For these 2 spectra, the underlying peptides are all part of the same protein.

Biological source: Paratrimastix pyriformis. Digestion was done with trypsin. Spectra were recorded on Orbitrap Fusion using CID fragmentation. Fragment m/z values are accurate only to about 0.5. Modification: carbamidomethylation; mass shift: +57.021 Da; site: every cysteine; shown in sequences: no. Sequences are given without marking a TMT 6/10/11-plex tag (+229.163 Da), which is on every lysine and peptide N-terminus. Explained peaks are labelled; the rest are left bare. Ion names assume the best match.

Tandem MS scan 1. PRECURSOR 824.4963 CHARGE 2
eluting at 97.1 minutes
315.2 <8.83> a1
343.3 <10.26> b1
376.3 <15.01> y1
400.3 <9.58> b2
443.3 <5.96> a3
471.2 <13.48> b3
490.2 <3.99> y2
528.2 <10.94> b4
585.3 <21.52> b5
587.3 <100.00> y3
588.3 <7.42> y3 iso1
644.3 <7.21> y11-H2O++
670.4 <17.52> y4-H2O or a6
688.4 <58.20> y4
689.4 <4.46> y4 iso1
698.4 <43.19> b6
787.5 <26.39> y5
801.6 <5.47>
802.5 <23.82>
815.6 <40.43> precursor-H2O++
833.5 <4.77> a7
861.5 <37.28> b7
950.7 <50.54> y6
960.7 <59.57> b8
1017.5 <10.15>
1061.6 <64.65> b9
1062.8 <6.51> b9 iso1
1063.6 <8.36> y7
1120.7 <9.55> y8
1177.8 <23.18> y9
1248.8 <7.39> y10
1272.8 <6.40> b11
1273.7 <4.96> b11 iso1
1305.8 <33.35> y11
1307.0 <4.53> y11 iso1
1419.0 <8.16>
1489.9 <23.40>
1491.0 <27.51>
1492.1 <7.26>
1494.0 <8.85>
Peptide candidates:
#1 IGAGGIYVTPNK, probability 99%

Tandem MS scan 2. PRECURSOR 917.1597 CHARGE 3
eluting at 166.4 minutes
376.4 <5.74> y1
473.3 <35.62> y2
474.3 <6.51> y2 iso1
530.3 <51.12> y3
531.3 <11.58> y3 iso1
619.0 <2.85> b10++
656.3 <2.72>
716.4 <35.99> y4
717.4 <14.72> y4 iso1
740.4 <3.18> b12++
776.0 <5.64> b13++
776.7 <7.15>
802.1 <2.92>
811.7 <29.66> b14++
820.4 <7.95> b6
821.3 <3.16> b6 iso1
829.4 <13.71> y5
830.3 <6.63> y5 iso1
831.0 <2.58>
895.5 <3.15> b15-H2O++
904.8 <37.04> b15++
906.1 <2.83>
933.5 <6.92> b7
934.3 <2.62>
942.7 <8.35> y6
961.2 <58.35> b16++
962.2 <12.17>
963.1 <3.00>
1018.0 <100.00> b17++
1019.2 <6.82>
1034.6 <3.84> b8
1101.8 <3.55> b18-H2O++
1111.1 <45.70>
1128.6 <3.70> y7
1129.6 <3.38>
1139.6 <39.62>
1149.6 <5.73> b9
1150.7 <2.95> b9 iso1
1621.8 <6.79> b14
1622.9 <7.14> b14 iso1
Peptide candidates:
#1 AAGDYILTDSQDAAWLIWGPK, probability 99%

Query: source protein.
Zymogen granule membrane glycoprotein (PAPYR_1452, A0ABQ8UT05).